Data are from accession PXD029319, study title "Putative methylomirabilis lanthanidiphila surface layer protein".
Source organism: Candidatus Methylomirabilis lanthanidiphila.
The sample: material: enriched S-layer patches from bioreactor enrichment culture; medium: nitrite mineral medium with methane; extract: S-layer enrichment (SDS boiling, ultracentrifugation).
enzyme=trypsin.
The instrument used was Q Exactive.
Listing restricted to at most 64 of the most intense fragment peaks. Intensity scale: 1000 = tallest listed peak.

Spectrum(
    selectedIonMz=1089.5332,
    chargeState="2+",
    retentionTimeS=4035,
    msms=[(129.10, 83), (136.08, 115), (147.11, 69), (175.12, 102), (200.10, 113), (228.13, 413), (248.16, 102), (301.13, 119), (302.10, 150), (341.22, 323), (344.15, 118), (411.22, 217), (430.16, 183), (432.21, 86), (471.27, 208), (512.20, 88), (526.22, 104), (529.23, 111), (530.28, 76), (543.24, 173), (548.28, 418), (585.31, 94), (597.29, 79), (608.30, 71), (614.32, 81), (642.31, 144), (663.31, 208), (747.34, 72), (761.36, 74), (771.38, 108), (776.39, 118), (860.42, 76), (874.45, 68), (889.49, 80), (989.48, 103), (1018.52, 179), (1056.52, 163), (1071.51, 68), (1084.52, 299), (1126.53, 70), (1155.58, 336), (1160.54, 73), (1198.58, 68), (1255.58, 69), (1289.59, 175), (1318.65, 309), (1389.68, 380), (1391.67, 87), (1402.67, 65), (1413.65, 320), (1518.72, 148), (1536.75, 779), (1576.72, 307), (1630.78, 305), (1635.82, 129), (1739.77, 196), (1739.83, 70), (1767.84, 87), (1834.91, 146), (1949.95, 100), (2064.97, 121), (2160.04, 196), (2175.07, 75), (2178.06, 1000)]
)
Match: LN[+0.9840]DAQVFAYHELIDHYTK, probability 70%
Ion assignments:
- y(1)-H2O, 129.10
- imm. Y, 136.08
- y(1), 147.11
- internal-AQ, 200.10
- internal-QV, 228.13
- y(2), 248.16
- internal-YH, 301.13
- internal-N[+0.9840]DA, 302.10
- b(3), 344.15
- y(3), 411.22
- internal-N[+0.9840]DAQ, 430.16
- b(5)-NH3, 526.22
- y(4)-H2O, 530.28
- b(5), 543.24
- y(4), 548.28
- a(6), 614.32
- b(6), 642.31
- y(5), 663.31
- y(6), 776.39
- b(8), 860.42
- y(7), 889.49
- y(8), 1018.52
- y(9), 1155.58
- b(10), 1160.54
- b(11), 1289.59
- y(10), 1318.65
- y(11), 1389.68
- b(12), 1402.67
- y(12)-H2O, 1518.72
- y(12), 1536.75
- b(14), 1630.78
- y(13), 1635.82
- a(15), 1739.83
- b(15), 1767.84
- y(15), 1834.91
- y(16), 1949.95
- y(17), 2064.97
- precursor, 2178.06